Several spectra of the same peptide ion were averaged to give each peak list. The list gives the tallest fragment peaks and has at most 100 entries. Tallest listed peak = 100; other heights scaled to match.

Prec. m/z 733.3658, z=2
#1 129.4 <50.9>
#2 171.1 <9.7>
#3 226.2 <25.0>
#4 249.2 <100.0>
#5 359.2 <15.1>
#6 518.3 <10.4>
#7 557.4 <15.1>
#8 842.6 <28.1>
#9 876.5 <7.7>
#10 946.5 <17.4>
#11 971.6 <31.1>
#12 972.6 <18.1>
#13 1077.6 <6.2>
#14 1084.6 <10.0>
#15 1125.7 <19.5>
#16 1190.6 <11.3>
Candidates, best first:
1. YIAM(+15.99)EGLDVVDPK [very likely]
Elemental formula: C65H104N14O22S
Cleavages seen: 4 of 12
Stretches of unproven order: Y1-M4, G6-D8, D11-K13
Marked peaks: 359.2 [y3]; 557.4 [y5]; 842.6 [y8]; 971.6 [y9]; 129.4 [y1-H2O]; 226.2 [y2-H2O]; 249.2 [a2]; 972.6 [y9 isotope]

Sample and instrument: The material is from Zea mays. The method of fragmentation was HCD. Fragments were measured at unit resolution, so match them within 0.5 m/z.